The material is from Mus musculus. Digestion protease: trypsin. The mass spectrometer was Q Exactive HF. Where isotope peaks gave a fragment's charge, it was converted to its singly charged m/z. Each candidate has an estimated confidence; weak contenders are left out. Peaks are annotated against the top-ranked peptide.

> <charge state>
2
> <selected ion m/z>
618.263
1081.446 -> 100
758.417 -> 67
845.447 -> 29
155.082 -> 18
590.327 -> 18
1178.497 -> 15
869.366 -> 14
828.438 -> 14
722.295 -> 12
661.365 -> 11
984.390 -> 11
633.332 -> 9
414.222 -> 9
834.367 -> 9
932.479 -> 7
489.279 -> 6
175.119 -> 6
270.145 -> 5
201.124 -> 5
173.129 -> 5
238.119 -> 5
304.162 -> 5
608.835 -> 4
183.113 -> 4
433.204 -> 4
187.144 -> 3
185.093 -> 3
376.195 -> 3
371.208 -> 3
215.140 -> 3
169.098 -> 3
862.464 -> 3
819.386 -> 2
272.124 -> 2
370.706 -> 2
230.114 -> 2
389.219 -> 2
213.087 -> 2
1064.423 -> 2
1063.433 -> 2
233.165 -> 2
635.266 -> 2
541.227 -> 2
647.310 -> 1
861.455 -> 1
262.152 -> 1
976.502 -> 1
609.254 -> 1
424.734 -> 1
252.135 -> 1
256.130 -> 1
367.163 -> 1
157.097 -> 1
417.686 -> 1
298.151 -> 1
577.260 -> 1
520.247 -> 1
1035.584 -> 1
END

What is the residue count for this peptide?
11 residues.

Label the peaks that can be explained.
ion	m/z
y1 +R	175.12
y2 +E	304.16
y3 +E	433.20
y5 +SD	635.27
y6 +S	722.30
y7 +F	869.37
y8 +D	984.39
y9 +P	1081.45
y9 2+	541.23
y10 +P	1178.50
b2 +GP	155.08
b3 +P	252.14
b4 +D	367.16
y9-H2O	1063.43
y9-NH3	1064.42
precursor-H2O 2+	609.25
internal PD-CO	185.09
internal PD	213.09

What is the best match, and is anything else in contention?
- GPPDFSSDEER 0.99

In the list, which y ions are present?
y1, y2, y3, y5, y6, y7, y8, y9 and y10.